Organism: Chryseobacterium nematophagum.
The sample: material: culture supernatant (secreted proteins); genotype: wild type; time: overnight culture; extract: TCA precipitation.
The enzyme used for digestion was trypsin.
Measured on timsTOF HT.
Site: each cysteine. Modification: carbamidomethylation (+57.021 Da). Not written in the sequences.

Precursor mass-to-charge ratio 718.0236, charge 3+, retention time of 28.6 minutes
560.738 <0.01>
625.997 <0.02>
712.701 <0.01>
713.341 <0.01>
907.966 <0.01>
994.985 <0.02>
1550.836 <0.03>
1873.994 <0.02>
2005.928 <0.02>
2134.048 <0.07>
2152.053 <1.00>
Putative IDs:
* YDEGHGFGKEPNRIELYK - 60%
Peak annotations:
560.74  b10²⁺
994.99  y17²⁺
1550.84  y13
2005.93  b17
2152.05  prec